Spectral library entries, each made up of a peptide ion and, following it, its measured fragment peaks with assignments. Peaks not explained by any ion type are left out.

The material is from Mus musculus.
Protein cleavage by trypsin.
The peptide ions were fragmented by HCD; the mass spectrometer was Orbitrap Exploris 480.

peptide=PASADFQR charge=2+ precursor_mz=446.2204
120.08	5	imm(F)
141.10	56	a2
158.09	2	y1-NH3
159.08	5	AS internal
169.10	37	b2
175.12	10	y1
256.13	7	b3
274.10	3	SAD internal
286.15	3	y2-NH3
303.18	2	y2
309.16	2	b4-H2O
437.21	9	prec-H2O^2+
442.19	3	b5
450.25	19	y3
565.27	11	y4
636.31	15	y5
705.33	7	y6-H2O
723.34	100	y6
794.38	87	y7
P(correct): 0.99

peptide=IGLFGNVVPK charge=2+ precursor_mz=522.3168
120.08	55	imm(F)
129.10	17	y1-H2O
143.12	19	a2
147.11	16	y1
171.11	37	b2
226.15	12	y2-H2O
233.17	35	LF-CO internal
244.17	81	y2
261.16	8	LF internal
271.14	12	GNV internal
284.20	23	b3
318.18	7	GLF internal
343.23	16	y3
418.21	12	FGNV internal
613.37	66	y6
701.40	10	b7
760.44	74	y7
782.46	49	b8-H2O
873.52	23	y8
930.54	100	y9
P(correct): 0.99

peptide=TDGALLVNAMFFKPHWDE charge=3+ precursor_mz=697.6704
110.07	18	imm(H)
120.08	99	imm(F)
129.07	26	GA internal
159.09	66	imm(W)
173.06	14	DG internal
185.17	25	LV-CO internal
189.09	53	a2
199.18	79	LL-CO internal
213.16	14	LV internal
217.08	72	b2
227.18	40	LL internal
235.12	16	PH internal
242.15	50	GAL internal
244.09	42	DGA internal
274.10	85	b3
285.16	24	VNA internal
317.14	16	a4
327.13	15	b4-H2O
327.20	16	LVN internal
345.14	36	b4
355.23	15	GALL internal
357.18	16	DGAL internal
398.24	16	LVNA internal
458.23	17	b5
683.28	100	y5
711.32	20	y11^2+
760.86	30	y12^2+
811.38	27	y6
817.40	24	y13^2+
873.94	30	y14^2+
958.44	47	y7
1105.51	57	y8
1236.56	37	y9
1307.58	27	y10
1421.64	46	y11
1520.69	25	y12
P(correct): 0.99

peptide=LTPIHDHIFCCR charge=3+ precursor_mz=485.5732
110.07	64	imm(H)
120.08	58	imm(F)
175.12	25	y1
187.14	64	a2
215.14	40	b2
348.20	11	PIH internal
414.20	68	y10^3+
463.23	9	PIHD internal
515.72	100	y8^2+
528.21	44	y4
572.27	31	y9^2+
600.29	15	PIHDH internal
620.79	94	y10^2+
641.29	17	y5
778.35	33	y6
893.38	37	y7
1030.44	22	y8
P(correct): 0.99